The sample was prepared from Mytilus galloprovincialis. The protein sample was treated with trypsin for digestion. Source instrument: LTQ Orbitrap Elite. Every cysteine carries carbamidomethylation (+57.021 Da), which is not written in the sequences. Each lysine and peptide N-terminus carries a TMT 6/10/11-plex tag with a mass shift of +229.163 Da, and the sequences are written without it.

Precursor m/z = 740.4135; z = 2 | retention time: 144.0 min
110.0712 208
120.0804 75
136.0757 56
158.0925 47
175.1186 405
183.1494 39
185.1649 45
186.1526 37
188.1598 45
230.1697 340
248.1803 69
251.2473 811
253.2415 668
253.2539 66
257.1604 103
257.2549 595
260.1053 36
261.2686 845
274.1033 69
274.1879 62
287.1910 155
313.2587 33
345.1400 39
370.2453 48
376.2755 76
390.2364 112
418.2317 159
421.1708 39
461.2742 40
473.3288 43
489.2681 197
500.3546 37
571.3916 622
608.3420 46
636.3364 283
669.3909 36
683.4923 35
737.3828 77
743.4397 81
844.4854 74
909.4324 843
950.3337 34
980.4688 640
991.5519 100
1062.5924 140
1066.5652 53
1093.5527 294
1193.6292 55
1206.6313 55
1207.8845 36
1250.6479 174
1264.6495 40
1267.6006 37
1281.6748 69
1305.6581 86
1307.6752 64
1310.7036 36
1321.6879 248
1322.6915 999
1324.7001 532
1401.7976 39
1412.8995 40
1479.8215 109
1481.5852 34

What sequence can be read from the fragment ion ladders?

For precursor m/z 740.4135 and charge 2+: neutral mass 1478.812 Da.

y ladder (C-terminus first), start = water + proton (19.018):
y1 175.1186: +156.1008 = R
y2 274.1879: +99.0693 = V
y4 500.3546: +226.1667 = a mass that would fit L/I + L/I
y5 571.3916: +71.0370 = A
y7 743.4397: +172.0481 = a mass that would fit D + G
y8 844.4854: +101.0457 = T
y9 991.5519: +147.0665 = F
y10 1062.5924: +71.0405 = A
y11 1193.6292: +131.0368 = M
Delta mass, final y ion to intact peptide (MH+): 286.19 = G with the terminal +229.16

Start at 1.007 (a proton) and follow the b series from the N-terminus:
b1 287.1910: +286.1837 = G with the terminal +229.16
b2 418.2317: +131.0407 = M
b3 489.2681: +71.0364 = A
b4 636.3364: +147.0683 = F
b5 737.3828: +101.0464 = T
b7 909.4324: +172.0496 = a mass that would fit D + G
b8 980.4688: +71.0364 = A
b9 1093.5527: +113.0839 = L/I
b10 1206.6313: +113.0786 = L/I
Subtracting water and the last b ion from MH+: 255.18 = a mass that would fit R + V

Reading, N- to C-terminus: GMAFT(172.0496 Da)ALLVR (unresolved stretches are given as masses). L stands for leucine or isoleucine, which have the same mass.

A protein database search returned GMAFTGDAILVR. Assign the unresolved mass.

172.0496 = GD (calculated 172.048)
Calculated mass 1478.812 Da; observed 1478.812 Da.

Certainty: confident, 99%
Annotated peaks: 120.0804 = imm. F, 158.0925 = y1-NH3, 175.1186 = y1, 230.1697 = intact tag, 257.1604 = y2-NH3, 274.1033 = internal TGD, 274.1879 = y2, 287.1910 = b1, 345.1400 = internal TGDA, 370.2453 = y3-NH3, 390.2364 = a2, 418.2317 = b2, 421.1708 = internal FTGD, 461.2742 = a3, 489.2681 = b3, 500.3546 = y4, 571.3916 = y5, 608.3420 = a4, 636.3364 = b4, 669.3909 = y6-NH3, 737.3828 = b5, 743.4397 = y7, 844.4854 = y8, 909.4324 = b7, 980.4688 = b8, 991.5519 = y9, 1062.5924 = y10, 1093.5527 = b9, 1193.6292 = y11, 1206.6313 = b10, 1479.8215 = parent